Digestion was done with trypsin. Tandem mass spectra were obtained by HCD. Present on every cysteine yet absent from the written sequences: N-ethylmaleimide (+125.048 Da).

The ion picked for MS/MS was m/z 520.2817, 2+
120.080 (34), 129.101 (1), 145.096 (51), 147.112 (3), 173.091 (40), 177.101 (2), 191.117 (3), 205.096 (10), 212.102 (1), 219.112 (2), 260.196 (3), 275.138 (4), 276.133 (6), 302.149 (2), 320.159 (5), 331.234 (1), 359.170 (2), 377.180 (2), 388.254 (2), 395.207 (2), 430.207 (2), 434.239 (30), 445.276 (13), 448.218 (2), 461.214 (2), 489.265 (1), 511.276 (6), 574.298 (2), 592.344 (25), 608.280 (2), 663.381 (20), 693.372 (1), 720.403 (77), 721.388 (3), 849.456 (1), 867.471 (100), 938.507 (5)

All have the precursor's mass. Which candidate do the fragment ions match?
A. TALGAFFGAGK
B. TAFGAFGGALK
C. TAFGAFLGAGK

B.

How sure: firm
Fragment ions: 867.471 y9, 720.403 y8, 145.096 a2, 173.091 b2, 120.080 immonium F, 434.239 y9++, 592.344 y6, 663.381 y7, 445.276 y5, 205.096 internal-FG, 276.133 internal-AFG, 511.276 p-H2O++, 938.507 y10, 320.159 b3, 191.117 internal-AF-CO, 147.112 y1, 260.196 y2, 177.101 internal-FG-CO, 430.207 b5-H2O, 219.112 internal-AF, 359.170 b4-H2O, 388.254 y4, 377.180 b4, 302.149 b3-H2O, 448.218 b5, 331.234 y3, 129.101 y1-H2O